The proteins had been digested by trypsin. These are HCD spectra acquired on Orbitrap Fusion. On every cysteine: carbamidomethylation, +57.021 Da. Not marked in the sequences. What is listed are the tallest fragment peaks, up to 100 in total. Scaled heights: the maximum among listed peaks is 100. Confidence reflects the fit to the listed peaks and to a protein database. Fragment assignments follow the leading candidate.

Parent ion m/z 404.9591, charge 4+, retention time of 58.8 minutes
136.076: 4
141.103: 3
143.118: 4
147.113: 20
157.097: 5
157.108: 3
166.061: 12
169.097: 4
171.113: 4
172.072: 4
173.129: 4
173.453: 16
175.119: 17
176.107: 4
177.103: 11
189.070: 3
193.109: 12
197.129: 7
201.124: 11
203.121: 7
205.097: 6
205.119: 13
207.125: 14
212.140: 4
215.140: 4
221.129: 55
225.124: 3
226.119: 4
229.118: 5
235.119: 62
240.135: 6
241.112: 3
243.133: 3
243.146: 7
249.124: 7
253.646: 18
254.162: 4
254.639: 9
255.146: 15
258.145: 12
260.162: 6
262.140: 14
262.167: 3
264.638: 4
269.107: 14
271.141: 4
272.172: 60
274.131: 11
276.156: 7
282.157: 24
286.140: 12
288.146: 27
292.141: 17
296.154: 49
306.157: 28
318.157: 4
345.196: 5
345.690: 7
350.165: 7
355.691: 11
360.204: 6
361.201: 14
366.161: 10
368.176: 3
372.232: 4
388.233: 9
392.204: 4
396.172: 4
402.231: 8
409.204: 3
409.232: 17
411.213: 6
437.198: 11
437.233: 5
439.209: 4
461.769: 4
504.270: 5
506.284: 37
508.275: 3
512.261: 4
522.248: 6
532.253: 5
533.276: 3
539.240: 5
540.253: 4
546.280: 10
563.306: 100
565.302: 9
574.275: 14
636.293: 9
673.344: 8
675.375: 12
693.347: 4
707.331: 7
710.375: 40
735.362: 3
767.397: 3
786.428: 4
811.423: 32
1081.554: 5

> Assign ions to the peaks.
175.119 (y1) | 272.172 (y2) | 409.232 (y3) | 205.119 (y3²⁺) | 506.284 (y4) | 253.646 (y4²⁺) | 563.306 (y5) | 282.157 (y5²⁺) | 710.375 (y6) | 355.691 (y6²⁺) | 811.423 (y7) | 1081.554 (y11) | 169.097 (b2) | 306.157 (b3) | 437.198 (b4) | 707.331 (b8) | 157.108 (y1-H2O) | 254.162 (y2-H2O) | 255.146 (y2-NH3) | 392.204 (y3-NH3) | 546.280 (y5-NH3) | 693.347 (y6-NH3) | 288.146 (b3-H2O) | 141.103 (a2) | 409.204 (a4) | 157.097 (internal VG) | 172.072 (internal GGG) | 173.129 (internal VT-CO) | 177.103 (internal FG-CO) | 201.124 (internal VT) | 205.097 (internal FG) | 207.125 (internal PH-CO) | 221.129 (internal TF-CO) | 235.119 (internal PH) | 240.135 (internal GVT-H2O) | 241.112 (internal HM-CO) | 249.124 (internal TF) | 258.145 (internal GVT) | 269.107 (internal HM) | 271.141 (internal VGGG) | 292.141 (internal GPH) | 366.161 (internal PHM) | 368.176 (internal HMV) | 439.209 (internal FGPH) | 522.248 (internal PHMVG)

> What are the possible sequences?
APHMVGGGVTFGPHPR, 0.99

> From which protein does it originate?
Large ribosomal subunit protein uL4 (rplD, Q8RIF6), residues 80 to 95.

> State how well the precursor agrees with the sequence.
The m/z calculates to 404.9583, so the error is +1.9 ppm.